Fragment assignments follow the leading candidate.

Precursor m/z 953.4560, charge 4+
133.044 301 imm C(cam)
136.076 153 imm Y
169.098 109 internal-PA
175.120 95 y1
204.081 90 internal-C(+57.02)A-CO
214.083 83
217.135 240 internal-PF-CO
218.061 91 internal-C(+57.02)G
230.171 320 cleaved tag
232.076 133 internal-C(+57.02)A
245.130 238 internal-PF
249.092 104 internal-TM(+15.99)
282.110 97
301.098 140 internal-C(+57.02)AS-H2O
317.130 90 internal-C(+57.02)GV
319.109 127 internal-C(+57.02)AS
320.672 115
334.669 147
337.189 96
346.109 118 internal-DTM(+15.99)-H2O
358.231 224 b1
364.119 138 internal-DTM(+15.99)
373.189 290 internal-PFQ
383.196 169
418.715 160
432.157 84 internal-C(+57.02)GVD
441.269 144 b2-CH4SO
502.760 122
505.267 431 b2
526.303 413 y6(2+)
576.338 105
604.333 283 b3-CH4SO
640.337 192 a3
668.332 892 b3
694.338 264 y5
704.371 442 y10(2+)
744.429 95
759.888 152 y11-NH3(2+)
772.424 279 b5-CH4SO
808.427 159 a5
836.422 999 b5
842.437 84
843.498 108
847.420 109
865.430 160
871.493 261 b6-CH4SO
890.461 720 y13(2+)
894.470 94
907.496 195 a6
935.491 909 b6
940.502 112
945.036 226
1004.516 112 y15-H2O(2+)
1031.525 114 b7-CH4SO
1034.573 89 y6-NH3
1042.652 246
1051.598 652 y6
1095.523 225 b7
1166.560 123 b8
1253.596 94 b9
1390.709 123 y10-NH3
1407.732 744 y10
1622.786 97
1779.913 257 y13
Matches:
1. (+229.16)-QM(+15.99)YPAVC(+57.02)ASC(+57.02)GVDTM(+15.99)VPFQPSGDK(+229.16)PVYC(+57.02)R | high
Formula: C158[13C]8H258N40[15N]2O50S5
Calculated monoisotopic mass: 3809.7750 Da
Cleavages seen: 13 of 28
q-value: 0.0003
Stretches of unproven order: P4-A5, C10-V16, P17-Q19, P20-D23, P25-C28

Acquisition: This one is from Desulfitobacterium hafniense DCB-2. The sample: strain: DCB-2; material: cells; extract: OFF-Gel peptide fraction; fraction: 05. The peptides come from proteins digested with trypsin. Recorded with HCD fragmentation (instrument: Orbitrap Fusion Lumos).